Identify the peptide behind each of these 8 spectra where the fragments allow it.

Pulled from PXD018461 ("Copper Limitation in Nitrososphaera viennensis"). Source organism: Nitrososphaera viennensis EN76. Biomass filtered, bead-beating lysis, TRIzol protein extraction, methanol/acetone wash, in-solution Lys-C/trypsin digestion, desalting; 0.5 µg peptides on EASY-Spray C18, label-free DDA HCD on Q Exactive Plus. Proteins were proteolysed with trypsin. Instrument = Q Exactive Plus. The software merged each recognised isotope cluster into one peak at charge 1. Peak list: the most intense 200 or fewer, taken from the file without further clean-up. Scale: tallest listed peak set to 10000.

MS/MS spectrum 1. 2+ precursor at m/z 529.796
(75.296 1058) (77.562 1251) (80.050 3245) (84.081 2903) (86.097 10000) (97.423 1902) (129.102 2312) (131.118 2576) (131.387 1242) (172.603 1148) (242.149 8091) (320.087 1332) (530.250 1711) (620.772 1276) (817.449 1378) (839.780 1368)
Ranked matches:
* KDAVELLDR [0.60]
* another sequence or form [0.40]
Fragment matches:
  84.081 imm(K-NH3)
  86.097 imm(L/I)

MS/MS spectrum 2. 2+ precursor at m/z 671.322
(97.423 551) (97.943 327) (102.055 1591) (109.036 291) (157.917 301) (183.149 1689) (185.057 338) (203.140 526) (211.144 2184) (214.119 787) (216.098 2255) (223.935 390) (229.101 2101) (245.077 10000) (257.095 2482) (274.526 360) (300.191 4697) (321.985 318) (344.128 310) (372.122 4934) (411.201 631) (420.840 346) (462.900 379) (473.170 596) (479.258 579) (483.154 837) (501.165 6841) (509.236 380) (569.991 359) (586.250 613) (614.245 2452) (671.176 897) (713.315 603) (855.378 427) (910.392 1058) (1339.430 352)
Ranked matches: not identified

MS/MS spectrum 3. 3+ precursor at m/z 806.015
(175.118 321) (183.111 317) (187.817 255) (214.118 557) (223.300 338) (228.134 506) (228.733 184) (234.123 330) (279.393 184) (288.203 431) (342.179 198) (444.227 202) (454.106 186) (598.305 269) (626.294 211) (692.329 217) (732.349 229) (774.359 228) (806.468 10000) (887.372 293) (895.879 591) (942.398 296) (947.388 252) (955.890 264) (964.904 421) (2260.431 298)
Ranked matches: unassigned

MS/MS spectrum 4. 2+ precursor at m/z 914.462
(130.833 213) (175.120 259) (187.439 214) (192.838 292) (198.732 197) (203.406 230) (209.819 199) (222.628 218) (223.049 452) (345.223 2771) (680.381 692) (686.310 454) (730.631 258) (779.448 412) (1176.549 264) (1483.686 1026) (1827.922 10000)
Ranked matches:
* LERDGDENNLVIDGIR [0.60]
* another sequence or form [0.40]
Fragment matches:
  175.120 y1
  345.223 y3
  686.310 b6
  1483.686 b13
  1827.922 prec

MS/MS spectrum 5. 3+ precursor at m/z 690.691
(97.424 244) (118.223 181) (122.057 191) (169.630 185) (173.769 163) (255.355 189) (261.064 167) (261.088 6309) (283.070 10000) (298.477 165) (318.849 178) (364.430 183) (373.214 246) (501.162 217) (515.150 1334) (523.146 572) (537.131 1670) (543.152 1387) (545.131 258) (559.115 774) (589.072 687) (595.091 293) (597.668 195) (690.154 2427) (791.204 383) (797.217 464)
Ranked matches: not identified

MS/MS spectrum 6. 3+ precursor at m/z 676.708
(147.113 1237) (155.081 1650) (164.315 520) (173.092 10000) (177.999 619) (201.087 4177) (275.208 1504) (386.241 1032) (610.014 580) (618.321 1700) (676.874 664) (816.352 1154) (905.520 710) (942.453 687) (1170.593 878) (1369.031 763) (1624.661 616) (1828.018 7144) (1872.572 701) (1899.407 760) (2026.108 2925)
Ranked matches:
* EAAGVAKDVLETTRKPGGTK [0.30]
* another sequence or form [0.70]
Fragment matches:
  147.113 y1
  155.081 int. PG
  173.092 a2
  201.087 b2
  610.014 y18+++
  905.520 y18-H2O++
  1828.018 y18

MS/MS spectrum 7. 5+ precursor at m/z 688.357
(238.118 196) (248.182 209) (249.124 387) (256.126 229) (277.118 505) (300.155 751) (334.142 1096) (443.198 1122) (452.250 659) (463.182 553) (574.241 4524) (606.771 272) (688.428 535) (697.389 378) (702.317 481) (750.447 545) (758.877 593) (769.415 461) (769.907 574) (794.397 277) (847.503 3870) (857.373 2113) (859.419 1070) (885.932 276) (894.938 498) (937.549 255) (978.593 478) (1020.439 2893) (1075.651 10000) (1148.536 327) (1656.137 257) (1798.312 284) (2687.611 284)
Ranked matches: unassigned

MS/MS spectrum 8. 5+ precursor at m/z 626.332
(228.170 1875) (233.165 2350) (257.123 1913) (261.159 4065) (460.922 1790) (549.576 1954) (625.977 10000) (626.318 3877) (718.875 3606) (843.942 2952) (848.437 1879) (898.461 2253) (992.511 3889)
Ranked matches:
* TGLVKLNEGEAITDHIDFFSVHLPYRR [0.60]
* another sequence or form [0.40]
Fragment matches:
  718.875 y11++
  843.942 y13++